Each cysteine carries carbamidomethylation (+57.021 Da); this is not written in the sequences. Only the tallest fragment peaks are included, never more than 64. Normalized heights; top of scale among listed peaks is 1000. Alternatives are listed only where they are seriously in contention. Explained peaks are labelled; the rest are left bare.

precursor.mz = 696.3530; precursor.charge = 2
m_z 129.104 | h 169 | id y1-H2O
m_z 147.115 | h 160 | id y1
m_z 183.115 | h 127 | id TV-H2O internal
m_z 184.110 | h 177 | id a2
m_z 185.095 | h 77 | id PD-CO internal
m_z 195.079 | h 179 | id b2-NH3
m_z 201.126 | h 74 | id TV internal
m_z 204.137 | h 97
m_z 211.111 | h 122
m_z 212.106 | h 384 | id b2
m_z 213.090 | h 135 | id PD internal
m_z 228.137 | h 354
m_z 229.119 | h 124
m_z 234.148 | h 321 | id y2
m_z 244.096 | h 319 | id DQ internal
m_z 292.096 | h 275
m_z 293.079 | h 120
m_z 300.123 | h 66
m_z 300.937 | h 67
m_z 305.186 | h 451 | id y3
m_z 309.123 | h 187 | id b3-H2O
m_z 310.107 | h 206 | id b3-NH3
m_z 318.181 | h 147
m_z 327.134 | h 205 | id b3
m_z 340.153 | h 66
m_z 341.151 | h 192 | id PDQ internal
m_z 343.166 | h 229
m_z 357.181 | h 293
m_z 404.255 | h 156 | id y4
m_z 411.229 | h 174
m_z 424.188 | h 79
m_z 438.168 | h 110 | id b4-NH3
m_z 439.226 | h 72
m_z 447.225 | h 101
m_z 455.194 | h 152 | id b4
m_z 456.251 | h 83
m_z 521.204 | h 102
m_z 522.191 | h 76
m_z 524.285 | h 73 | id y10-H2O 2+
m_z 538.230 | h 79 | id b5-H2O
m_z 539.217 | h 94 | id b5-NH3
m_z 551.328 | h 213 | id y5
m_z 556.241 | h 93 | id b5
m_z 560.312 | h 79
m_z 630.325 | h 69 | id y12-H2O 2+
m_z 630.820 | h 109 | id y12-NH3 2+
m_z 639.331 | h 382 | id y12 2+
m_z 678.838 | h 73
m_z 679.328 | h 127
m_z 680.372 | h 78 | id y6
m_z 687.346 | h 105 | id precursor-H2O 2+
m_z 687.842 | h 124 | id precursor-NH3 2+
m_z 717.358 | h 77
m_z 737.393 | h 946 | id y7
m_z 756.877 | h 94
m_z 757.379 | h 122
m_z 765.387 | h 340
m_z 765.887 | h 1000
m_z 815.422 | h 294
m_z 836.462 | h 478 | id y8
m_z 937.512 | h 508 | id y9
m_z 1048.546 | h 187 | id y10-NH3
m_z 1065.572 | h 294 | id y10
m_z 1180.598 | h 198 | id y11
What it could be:
1) NPDQTVGEFVASK (0.99)
Modifications: none
Molecular formula: C60H94N16O22
Error: +13.3 ppm
Share of listed intensity explained: 62%
Backbone bonds with an ion: 12 of 12
Likely also present: INEVVPSDEADKNILENGK, charge 3, m/z 695.37; its peaks: y2 204.137, b2 228.137, y3 318.181, b3 357.181, y4 447.225, b4 456.251, y5 560.312

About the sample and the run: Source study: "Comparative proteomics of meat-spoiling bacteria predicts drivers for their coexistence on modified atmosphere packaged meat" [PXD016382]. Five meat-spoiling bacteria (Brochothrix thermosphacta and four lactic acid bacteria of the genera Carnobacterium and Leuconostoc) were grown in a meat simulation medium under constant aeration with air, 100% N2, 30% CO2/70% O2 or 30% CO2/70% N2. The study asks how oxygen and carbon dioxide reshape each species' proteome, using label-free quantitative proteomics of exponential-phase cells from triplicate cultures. Experimental condition: material: bacterial cells; medium: meat simulation medium; time: exponential growth phase. The sample was digested using trypsin. Fragment spectra were generated by HCD and measured on Q Exactive HF-X.